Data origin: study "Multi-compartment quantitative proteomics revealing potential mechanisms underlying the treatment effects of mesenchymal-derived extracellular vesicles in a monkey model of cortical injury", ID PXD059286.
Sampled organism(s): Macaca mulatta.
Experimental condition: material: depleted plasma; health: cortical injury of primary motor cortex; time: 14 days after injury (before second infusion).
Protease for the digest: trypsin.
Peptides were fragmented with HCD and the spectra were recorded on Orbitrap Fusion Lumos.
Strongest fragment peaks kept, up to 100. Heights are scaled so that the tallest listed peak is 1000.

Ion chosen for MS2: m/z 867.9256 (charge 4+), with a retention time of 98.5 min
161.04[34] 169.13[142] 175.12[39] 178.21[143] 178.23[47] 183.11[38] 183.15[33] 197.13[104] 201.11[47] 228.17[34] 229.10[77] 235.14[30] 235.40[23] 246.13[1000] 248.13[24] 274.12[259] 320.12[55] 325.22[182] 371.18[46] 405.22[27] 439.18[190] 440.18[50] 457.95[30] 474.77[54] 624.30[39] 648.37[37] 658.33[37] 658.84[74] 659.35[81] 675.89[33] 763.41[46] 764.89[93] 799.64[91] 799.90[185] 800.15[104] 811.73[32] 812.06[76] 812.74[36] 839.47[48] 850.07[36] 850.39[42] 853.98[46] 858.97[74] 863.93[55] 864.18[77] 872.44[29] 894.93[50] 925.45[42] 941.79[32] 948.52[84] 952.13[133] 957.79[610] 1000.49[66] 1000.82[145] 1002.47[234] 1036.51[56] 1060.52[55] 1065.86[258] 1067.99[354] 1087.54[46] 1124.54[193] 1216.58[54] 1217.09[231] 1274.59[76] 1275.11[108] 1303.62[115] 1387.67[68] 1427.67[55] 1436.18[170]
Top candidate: C[Carbamidomethyl]LPVKPPEN[Deamidated]GKIMSGAMEPDREYYFGQVVR
Confidence: 0.90
Runners-up: -
PTMs: carbamidomethylation on C1 and deamidation on N9
Elemental formula: C153H238N40O46S3
Monoisotopic mass: 3467.6676 Da
Share of listed intensity explained: 74%
Residues the ladder does not order: C1-L2, P7-E8, G10-K11, S14-A16, M17-E18, P19-D20, R21-V29
Explained peaks:
internal PV-CO 169.13
y(1) 175.12
internal PV 197.13
internal VK 228.17
a(2) 246.13
b(2) 274.12
internal PVK 325.22
b(3) 371.18
internal PPEN[Deamidated] 439.18
internal PPEN[Deamidated]GK 624.30
y(10)++ 658.84
b(12)-NH3++ 659.35
y(12)++ 764.89
y(28)++++ 799.64
y(28)++++ M+1 799.90
y(28)++++ M+2 800.15
y(21)+++ 811.73
y(21)+++ M+1 812.06
y(22)+++ 850.07
y(14)++ 894.93
y(24)+++ 925.45
y(25)+++ 957.79
y(26)+++ 1000.49
y(26)+++ M+1 1000.82
y(17)++ 1002.47
b(9) 1036.51
y(28)+++ 1065.86
y(18)++ 1067.99
y(19)++ 1124.54
y(21)++ 1217.09
y(22)++ 1274.59
y(24)++ 1387.67
y(25)-NH3++ 1427.67
y(25)++ 1436.18